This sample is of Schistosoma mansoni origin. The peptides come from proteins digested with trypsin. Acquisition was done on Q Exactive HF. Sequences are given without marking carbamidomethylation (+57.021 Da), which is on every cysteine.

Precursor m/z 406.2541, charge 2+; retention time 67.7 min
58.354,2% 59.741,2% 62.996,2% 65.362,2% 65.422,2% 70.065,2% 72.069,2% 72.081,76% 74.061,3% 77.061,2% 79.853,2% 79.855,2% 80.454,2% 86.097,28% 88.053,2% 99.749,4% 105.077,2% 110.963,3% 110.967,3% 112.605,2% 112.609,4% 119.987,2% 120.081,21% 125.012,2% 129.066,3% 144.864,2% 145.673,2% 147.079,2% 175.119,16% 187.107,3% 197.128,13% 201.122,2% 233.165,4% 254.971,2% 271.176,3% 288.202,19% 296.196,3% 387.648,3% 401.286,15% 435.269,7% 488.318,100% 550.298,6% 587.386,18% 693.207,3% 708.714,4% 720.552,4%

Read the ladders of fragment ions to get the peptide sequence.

Precursor: m/z 406.2541; charge: 2+; neutral mass: 810.494 Da.

y-ion series, C-terminus onward, starting at 19.018 (water plus a proton):
y1 175.119: +156.101 = R
y2 288.202: +113.083 = L/I
y3 401.286: +113.084 = L/I
y4 488.318: +87.032 = S
y5 587.386: +99.068 = V
Taking the last y ion from MH+ leaves 224.11 = a stretch that the mass alone does not identify

Putting the steps together: [gap 224.11]VSLLR. This is not a full sequence. Any L could be I.

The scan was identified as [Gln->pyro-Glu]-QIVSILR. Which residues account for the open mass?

224.11 = [Gln->pyro-Glu]-QI (calculated 224.116)
Total: 810.496 Da calculated, 810.494 Da from the precursor.

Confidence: near certain
Ion assignments:
y1	175.12
y2	288.20
y3	401.29
y4	488.32
y5	587.39
y2-NH3	271.18
a2	197.13
a3	296.20
int VS	187.11
int SI	201.12
V immonium	72.08
L/I immonium	86.10